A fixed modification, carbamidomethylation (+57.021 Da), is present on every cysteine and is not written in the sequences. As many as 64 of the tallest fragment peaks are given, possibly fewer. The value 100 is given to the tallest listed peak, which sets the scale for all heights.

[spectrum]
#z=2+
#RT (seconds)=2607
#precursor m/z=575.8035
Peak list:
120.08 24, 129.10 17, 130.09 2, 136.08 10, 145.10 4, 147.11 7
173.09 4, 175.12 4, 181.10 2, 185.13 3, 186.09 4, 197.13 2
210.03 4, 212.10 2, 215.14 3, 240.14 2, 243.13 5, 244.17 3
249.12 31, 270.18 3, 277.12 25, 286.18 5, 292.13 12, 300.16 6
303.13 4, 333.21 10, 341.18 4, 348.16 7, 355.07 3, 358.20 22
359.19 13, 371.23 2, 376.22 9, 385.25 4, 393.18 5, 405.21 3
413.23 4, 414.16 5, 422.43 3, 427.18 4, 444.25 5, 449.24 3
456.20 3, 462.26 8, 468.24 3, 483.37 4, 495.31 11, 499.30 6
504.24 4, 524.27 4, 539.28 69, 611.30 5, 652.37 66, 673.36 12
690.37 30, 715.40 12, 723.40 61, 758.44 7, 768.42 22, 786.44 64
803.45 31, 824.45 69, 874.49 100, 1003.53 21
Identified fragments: 147.11 [y1 +K], 333.21 [y3 +SV], 462.26 [y4 +E], 690.37 [y6 +DL], 803.45 [y7 +L], 874.49 [y8 +A], 1003.53 [y9 +E], 277.12 [b2 +FE], 348.16 [b3 +A], 129.10 [y1-H2O], 130.09 [y1-NH3], 444.25 [y4-H2O], 249.12 [a2], 185.13 [int AL], 215.14 [int LE-CO], 243.13 [int LE], 300.16 [int ALD], 120.08 [imm F]
Match: FEALDLESVK (prob. 99%)
Precursor error: +0.6 ppm; Bond coverage: 7 of 9; Neutral mass: 1149.592 Da
Looks chimeric with: LKLESSGALTALYQTK/3 at m/z 574.99, with 376.22 [y3], 539.28 [y4], 652.37 [y5], 715.40 [b7], 723.40 [y6], 786.44 [b8], 824.45 [y7]

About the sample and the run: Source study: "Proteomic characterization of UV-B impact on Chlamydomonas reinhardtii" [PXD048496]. The biological material was derived from Chlamydomonas reinhardtii. Sample conditions: material: cells, membrane-enriched pellet; treatment: UV-B; time: 16 h; medium: High Salt Medium. Enzyme: trypsin. Measurements were performed with Q Exactive HF as the instrument.